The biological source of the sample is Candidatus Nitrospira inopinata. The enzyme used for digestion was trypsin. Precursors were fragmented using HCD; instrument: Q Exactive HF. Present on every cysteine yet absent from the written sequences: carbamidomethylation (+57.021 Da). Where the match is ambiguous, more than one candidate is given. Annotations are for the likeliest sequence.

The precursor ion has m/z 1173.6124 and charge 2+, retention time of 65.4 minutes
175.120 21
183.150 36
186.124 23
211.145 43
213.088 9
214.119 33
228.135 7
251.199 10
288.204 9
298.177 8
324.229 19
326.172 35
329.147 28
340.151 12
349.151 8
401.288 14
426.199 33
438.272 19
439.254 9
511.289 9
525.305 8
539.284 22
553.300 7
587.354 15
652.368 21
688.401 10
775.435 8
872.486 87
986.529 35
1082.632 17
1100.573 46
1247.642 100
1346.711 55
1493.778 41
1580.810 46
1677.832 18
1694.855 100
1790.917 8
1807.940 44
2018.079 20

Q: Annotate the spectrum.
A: 175.120 -> y1; 183.150 -> int. PI-CO; 186.124 -> a2; 211.145 -> int. PI; 213.088 -> int. DP; 214.119 -> b2; 228.135 -> int. IN; 288.204 -> y2; 324.229 -> int. PII; 326.172 -> int. DPI; 329.147 -> b3; 349.151 -> int. NSF; 401.288 -> y3; 426.199 -> b4; 438.272 -> int. PIIN; 439.254 -> int. DPII; 511.289 -> a5; 525.305 -> int. PIINS; 539.284 -> b5; 587.354 -> y5; 652.368 -> b6; 688.401 -> y6; 775.435 -> y7; 872.486 -> y8; 986.529 -> y9; 1100.573 -> y10; 1247.642 -> y11; 1346.711 -> y12; 1493.778 -> y13; 1580.810 -> y14; 1677.832 -> y15-NH3; 1694.855 -> y15; 1790.917 -> y16-NH3; 1807.940 -> y16; 2018.079 -> y18

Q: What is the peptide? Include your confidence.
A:
1) NVDPIINSFVFNNPSTGELLR (prob. 99%)